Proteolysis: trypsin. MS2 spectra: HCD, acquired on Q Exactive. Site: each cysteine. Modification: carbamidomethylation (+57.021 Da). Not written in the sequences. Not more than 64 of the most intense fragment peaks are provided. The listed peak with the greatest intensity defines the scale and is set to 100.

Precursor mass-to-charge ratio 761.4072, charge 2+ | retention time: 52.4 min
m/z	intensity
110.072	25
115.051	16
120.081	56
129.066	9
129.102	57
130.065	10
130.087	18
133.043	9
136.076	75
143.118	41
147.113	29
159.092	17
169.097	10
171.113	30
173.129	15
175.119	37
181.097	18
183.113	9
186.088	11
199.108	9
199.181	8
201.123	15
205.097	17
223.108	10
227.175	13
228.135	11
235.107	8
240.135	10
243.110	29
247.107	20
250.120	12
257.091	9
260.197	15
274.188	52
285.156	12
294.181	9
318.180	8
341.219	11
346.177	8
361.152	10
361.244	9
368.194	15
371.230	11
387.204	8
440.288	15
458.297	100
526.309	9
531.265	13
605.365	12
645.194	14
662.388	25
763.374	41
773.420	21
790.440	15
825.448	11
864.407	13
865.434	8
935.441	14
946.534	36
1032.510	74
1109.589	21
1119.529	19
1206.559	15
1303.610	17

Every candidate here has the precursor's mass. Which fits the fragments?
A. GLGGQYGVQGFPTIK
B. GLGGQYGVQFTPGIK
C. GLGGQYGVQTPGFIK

A fits best. Matches among the b and y ions: 12 for A, 9 for B and 9 for C.

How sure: 0.99
Ions assigned: y1 = 147.113, y2 = 260.197, y3 = 361.244, y4 = 458.297, y5 = 605.365, y6 = 662.388, y7 = 790.440, y9 = 946.534, y10 = 1109.589, b2 = 171.113, b3 = 228.135, b4 = 285.156, y1-H2O = 129.102, y1-NH3 = 130.087, y4-H2O = 440.288, y7-NH3 = 773.420, a2 = 143.118, int. GG = 115.051, int. PT-H2O = 181.097, int. GQ = 186.088, int. PT = 199.108, int. GF = 205.097, int. GGQ = 243.110, int. FPT = 346.177, imm. F = 120.081, imm. Y = 136.076